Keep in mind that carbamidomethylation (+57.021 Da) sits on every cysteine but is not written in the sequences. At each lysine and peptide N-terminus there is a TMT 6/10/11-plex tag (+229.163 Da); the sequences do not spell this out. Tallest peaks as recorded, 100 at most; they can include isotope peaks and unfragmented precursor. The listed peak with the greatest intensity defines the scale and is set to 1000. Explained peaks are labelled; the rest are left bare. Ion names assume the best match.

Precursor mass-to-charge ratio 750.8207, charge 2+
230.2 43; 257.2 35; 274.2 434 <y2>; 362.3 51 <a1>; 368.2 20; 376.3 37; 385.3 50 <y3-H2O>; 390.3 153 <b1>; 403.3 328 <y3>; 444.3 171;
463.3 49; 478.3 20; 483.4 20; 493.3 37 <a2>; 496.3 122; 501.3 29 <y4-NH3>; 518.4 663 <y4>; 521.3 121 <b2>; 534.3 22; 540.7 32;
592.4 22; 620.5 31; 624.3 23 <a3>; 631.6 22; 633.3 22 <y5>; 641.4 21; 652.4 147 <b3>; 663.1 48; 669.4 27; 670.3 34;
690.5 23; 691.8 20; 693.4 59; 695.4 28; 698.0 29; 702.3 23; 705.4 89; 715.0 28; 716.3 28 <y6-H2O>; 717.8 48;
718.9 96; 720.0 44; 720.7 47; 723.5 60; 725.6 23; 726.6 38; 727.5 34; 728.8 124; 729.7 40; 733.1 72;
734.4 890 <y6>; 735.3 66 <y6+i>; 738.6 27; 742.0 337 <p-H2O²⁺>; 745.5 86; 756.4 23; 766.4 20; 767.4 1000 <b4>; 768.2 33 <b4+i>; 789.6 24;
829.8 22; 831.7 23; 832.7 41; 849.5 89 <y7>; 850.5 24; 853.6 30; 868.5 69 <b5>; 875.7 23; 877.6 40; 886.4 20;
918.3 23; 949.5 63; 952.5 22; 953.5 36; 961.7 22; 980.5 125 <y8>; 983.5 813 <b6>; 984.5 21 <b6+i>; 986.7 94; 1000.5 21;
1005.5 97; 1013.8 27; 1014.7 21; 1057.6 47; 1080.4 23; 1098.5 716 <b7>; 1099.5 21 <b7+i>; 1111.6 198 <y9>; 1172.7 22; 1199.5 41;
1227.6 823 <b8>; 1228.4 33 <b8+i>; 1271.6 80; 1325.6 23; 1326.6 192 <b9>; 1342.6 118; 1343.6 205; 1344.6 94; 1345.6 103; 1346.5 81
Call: CMMDTDDEVR (confidence 0.99)
Mods: only the fixed ones | Explained intensity: 69% | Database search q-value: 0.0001 | Protein: Coatomer subunit gamma-2 (COPG2, Q9UBF2) | Protein's organism: Homo sapiens | Measured neutral mass: 1499.627 Da | Order not fixed by the main ion series: none

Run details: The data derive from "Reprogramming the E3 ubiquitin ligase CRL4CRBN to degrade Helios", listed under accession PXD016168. Source organism: Homo sapiens. Sample details: run type: fraction series; strain: Jurkat; material: cells; health: T-cell acute lymphoblastic leukemia cell line; time: 4 hours; tmt channels: vehicle (DMSO) x3, ALV1 1 µM, ALV2 1 µM; fraction: 21. The proteins were cleaved with trypsin. The spectra come from Orbitrap Fusion Lumos, and fragmentation was by CID. Expect fragment mass errors of up to 0.5 m/z.